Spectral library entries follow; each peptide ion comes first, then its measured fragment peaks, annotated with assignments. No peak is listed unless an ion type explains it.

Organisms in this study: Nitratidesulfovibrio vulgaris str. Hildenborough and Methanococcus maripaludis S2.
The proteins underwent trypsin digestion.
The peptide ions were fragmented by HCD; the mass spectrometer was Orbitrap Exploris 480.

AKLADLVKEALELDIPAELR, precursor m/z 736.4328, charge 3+
• (102.06 6%) [imm. E]
• (175.12 7%) [y(1)]
• (200.14 30%) [b(2)]
• (288.20 12%) [y(2)]
• (293.17 15%) [y(5)^2+]
• (295.21 6%) [b(3)-H2O]
• (300.16 7%) [internal LAD]
• (313.23 11%) [b(3)]
• (384.26 5%) [b(4)]
• (399.22 4%) [internal ADLV]
• (442.27 7%) [internal KEAL]
• (488.29 4%) [y(4)]
• (499.29 7%) [b(5)]
• (520.31 4%) [b(10)^2+]
• (568.31 4%) [y(5)-NH3]
• (576.85 4%) [b(11)^2+]
• (585.34 100%) [y(5)]
• (612.38 6%) [b(6)]
• (641.38 8%) [b(12)^2+]
• (698.42 32%) [y(6)]
• (711.45 13%) [b(7)]
• (748.92 6%) [y(13)^2+]
• (749.42 7%) [y(13)^2+ 13C]
• (755.44 22%) [b(14)^2+]
• (813.45 42%) [y(7)]
• (912.51 6%) [y(16)^2+]
• (926.54 27%) [y(8)]
• (948.02 10%) [y(17)^2+]
• (1004.57 17%) [y(18)^2+]
• (1039.61 7%) [b(10)]
• (1055.58 23%) [y(9)]
• (1152.70 4%) [b(11)]
• (1168.66 12%) [y(10)]
• (1239.70 9%) [y(11)]
• (1281.74 6%) [b(12)]
• (1368.75 9%) [y(12)]
• (1496.85 4%) [y(13)]
ID confidence: high